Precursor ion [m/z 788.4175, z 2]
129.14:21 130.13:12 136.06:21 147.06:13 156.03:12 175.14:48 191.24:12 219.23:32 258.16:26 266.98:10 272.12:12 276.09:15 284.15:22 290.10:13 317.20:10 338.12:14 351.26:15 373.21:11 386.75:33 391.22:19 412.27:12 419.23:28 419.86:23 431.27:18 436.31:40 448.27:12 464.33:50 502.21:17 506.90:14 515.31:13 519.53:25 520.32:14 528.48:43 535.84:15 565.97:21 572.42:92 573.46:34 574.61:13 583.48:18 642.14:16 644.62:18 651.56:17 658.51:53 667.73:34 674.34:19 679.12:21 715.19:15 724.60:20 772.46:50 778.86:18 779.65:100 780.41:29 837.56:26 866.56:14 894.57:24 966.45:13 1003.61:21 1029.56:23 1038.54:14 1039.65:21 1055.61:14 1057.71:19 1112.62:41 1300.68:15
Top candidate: RGHIPLGYYKDEK 99%
Precursor mass error: -0.1 ppm
Protein: Medium/long-chain-fatty-acid--CoA/3-oxocholest-4-en-26-oate--CoA ligase (fadD19, A0R4Q2)
Location: 386-398
Assignments: y1 147.06 | y2 276.09 | y3 391.22 | y4 519.53 | y9 1112.62 | b3 351.26 | b4 464.33 | b6 674.34 | b8 894.57 | b9 1057.71 | b11 1300.68 | y2-H2O 258.16 | y3-H2O 373.21 | y4-NH3 502.21 | b9-H2O 1039.65 | a4 436.31 | a1 or y1-H2O 129.14 | parent-H2O²⁺ 779.65 | imm(Y) 136.06

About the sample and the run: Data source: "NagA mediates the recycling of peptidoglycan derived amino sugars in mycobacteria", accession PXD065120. Organism: Mycolicibacterium smegmatis. Sample conditions: material: whole cells; medium: Middlebrook 7H9; time: mid-exponential phase (OD600 0.8); genotype: nagA deletion mutant. The protein sample was treated with trypsin for digestion. What were the spectra measured on? Orbitrap Fusion. Expect fragment mass errors of up to 0.5 m/z.